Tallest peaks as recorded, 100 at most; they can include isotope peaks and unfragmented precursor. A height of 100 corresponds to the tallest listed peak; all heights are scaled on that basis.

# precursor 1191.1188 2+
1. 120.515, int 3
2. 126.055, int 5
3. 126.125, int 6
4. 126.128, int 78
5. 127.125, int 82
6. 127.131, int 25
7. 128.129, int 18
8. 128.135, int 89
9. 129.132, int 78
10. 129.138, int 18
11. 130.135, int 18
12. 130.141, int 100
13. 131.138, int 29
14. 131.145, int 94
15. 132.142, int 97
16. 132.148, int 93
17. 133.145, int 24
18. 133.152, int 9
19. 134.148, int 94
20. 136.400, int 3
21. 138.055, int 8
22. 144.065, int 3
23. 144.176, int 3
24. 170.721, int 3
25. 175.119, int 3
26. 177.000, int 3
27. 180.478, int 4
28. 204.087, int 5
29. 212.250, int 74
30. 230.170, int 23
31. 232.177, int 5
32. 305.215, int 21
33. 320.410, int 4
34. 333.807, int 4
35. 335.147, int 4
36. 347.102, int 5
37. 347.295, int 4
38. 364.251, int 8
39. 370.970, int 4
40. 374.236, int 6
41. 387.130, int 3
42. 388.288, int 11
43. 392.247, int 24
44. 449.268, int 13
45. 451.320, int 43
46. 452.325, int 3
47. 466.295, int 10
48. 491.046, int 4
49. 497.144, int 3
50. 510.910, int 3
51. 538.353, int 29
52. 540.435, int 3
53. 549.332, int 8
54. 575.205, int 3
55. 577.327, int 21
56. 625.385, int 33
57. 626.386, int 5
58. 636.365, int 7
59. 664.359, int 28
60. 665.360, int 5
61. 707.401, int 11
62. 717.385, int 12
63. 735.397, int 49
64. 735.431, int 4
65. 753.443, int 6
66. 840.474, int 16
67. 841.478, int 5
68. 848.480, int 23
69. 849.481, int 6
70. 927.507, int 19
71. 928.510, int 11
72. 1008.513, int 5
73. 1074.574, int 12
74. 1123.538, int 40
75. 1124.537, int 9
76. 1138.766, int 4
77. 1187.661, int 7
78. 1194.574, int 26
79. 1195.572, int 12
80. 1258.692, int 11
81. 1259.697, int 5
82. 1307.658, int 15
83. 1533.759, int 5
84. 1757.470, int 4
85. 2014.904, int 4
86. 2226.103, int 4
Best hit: (tmtpro)-SGQSALC(cam)DALFSSQSSK(tmtpro), firm
Modified residues: a TMTpro tag on the N-terminus, carbamidomethylation on C7 and a TMTpro tag on K17
Formula: C88[13C]14H167N23[15N]4O35S
Calculated mass: 2380.2190 Da
Error: +1.7 ppm
Bonds covered: 16 of 16
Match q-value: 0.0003
Order taken from the database: none
Peak annotations: [(126.125, "reporter ion"), (126.128, "reporter ion"), (127.125, "reporter ion"), (127.131, "reporter ion"), (128.129, "reporter ion"), (128.135, "reporter ion"), (129.132, "reporter ion"), (129.138, "reporter ion"), (130.135, "reporter ion"), (130.141, "reporter ion"), (131.138, "reporter ion"), (131.145, "reporter ion"), (132.142, "reporter ion"), (132.148, "reporter ion"), (133.145, "reporter ion"), (133.152, "reporter ion"), (134.148, "reporter ion"), (305.215, "intact tag"), (347.102, "int(C(cam)DA)"), (364.251, "a1"), (392.247, "b1"), (449.268, "b2"), (451.320, "y1"), (452.325, "y1 13C"), (538.353, "y2"), (549.332, "a3"), (577.327, "b3"), (625.385, "y3"), (626.386, "y3 13C"), (636.365, "a4"), (664.359, "b4"), (665.360, "b4 13C"), (707.401, "a5"), (717.385, "b5-H2O"), (735.397, "b5"), (735.431, "y4-H2O"), (753.443, "y4"), (840.474, "y5"), (841.478, "y5 13C"), (848.480, "b6"), (849.481, "b6 13C"), (927.507, "y6"), (928.510, "y6 13C"), (1008.513, "b7"), (1074.574, "y7"), (1123.538, "b8"), (1124.537, "b8 13C"), (1187.661, "y8"), (1194.574, "b9"), (1195.572, "b9 13C"), (1258.692, "y9"), (1259.697, "y9 13C"), (1307.658, "b10"), (1533.759, "y11")]

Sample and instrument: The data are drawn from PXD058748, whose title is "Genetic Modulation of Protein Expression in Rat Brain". Species of origin: Rattus norvegicus. Recorded for this sample: material: whole brain. Enzymatic digestion was performed using trypsin. The mass spectrometer used was Orbitrap Fusion, with HCD as the fragmentation method.